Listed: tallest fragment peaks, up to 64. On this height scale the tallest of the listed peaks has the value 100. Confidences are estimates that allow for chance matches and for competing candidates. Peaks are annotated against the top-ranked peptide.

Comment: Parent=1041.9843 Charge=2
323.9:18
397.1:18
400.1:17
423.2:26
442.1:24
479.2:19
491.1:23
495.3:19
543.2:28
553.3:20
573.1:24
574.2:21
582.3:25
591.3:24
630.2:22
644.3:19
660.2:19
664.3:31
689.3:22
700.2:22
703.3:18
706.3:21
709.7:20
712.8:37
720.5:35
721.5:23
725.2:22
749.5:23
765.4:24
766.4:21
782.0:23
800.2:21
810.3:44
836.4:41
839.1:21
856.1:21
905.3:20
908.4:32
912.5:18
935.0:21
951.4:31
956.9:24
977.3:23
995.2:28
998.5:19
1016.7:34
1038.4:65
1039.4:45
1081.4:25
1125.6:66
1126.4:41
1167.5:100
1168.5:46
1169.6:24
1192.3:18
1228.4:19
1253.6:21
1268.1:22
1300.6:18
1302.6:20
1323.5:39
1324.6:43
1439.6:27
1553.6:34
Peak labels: 423.2 [y3 +TFR]; 664.3 [y6 +GIA]; 765.4 [y7 +T]; 836.4 [y8 +A]; 951.4 [y9 +D]; 1038.4 [y10 +S]; 1167.5 [y11 +E]; 1323.5 [y13 +GV]; 800.2 [b8-NH3]; 1300.6 [b13-H2O]; 1039.4 [y10 iso1]; 1168.5 [y11 iso1]
Putative peptide: LDSSQNDGVESDATGIATFR
Confidence in the match: 0.90
Chemical formula: C85H135N25O36
Calculated mass: 2081.9502 Da
Share of listed intensity explained: 27%
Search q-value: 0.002
Protein match: Hemolysin-type calcium-binding region (Tery_0419, Q119E3)
Location: 436-455
Observed mass: 2081.954 Da
Cleavage: one end was not made by the enzyme
Stretches of unproven order: L1-D7, G8-V9, G15-A17, T18-R20

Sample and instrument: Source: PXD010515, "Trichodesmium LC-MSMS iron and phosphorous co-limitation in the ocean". This sample is of Trichodesmium erythraeum IMS101 origin. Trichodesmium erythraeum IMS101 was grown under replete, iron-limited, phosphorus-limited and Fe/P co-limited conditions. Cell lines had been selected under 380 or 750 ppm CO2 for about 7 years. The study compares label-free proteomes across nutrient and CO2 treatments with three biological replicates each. Recorded for this sample: strain: IMS101. Proteins were digested with trypsin. The instrument was Orbitrap Fusion. MS2 resolution: low (0.5 m/z tolerance).